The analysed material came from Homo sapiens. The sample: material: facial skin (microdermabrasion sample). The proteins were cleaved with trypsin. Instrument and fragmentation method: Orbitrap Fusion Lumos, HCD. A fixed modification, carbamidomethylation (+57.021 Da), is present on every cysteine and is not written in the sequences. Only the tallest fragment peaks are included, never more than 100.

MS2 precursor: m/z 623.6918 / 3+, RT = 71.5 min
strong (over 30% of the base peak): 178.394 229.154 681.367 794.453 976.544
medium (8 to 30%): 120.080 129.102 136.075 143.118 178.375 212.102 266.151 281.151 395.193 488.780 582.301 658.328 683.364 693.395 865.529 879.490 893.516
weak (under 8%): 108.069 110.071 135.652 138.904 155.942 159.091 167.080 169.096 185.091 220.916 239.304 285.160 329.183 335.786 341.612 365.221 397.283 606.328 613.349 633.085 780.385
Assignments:
m/z 365.221: y3 +AFK
m/z 693.395: y6 +SLQ
m/z 879.490: y8 +SV
m/z 976.544: y9 +P
m/z 488.780: y9(2+)
m/z 582.301: b5
m/z 681.367: b6 +V
m/z 794.453: b7 +L
m/z 893.516: b8 +V
m/z 129.102: y1-18
m/z 865.529: a8
m/z 329.183: SLQ internal
m/z 120.080: immonium F
Putative peptide: NRPVDVLVPSVSLQAFK, 90%
Mods: none | Mass error: +0.8 ppm | Bonds covered: 7 of 16